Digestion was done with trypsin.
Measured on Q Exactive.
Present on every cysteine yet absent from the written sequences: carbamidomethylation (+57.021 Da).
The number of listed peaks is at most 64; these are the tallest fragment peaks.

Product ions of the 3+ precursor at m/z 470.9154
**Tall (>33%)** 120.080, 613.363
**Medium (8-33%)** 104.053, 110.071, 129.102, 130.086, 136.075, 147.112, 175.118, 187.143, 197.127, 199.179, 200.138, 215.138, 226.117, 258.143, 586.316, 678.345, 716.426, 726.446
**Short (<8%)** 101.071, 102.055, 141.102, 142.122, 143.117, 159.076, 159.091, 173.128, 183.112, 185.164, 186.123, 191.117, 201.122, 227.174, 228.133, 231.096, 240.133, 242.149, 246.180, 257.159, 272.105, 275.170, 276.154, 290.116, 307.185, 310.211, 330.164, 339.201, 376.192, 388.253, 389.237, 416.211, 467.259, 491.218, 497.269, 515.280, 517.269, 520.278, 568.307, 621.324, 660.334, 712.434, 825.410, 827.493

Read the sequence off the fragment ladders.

A precursor at m/z 470.9154 with charge 3+ means a neutral mass of 1409.724 Da.

y series from the C-terminal end, starting value H2O + H+ (19.018):
y1 147.112: +128.094 = K
y2 276.154: +129.042 = E
y3 389.237: +113.083 = L/I
y4 520.278: +131.041 = M
y5 621.324: +101.046 = T
y6 678.345: +57.021 = G
y7 825.410: +147.065 = F
Last y ion to whole peptide (MH+): 585.32 = an unread stretch

b series, N-terminal end first, starting from the mass of a proton (1.007):
b2 186.123: +185.116 = a gap that could be G + K
b4 416.211: +230.088 = a gap that could be E + T
b5 515.280: +99.069 = V
b6 586.316: +71.036 = A

Partial sequence: [gap 185.116][gap 230.088]VAFGTMLEK. L stands for leucine or isoleucine, which have the same mass.

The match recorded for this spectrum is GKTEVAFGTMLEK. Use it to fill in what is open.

- GK: calculated 185.116, observed 185.116
- TE: calculated 230.090, observed 230.088
Total: 1409.722 Da calculated, 1409.724 Da from the precursor.

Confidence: 99%
Peak annotations: 102.055 -> imm(E); 104.053 -> imm(M); 120.080 -> imm(F); 129.102 -> y1-H2O; 130.086 -> y1-NH3; 147.112 -> y1; 186.123 -> b2; 258.143 -> b5++; 272.105 -> internal GTM-H2O; 276.154 -> y2; 290.116 -> internal GTM; 330.164 -> internal TEV; 389.237 -> y3; 416.211 -> b4; 497.269 -> b5-H2O; 515.280 -> b5; 520.278 -> y4; 568.307 -> b6-H2O; 586.316 -> b6; 621.324 -> y5; 660.334 -> y6-H2O; 678.345 -> y6; 825.410 -> y7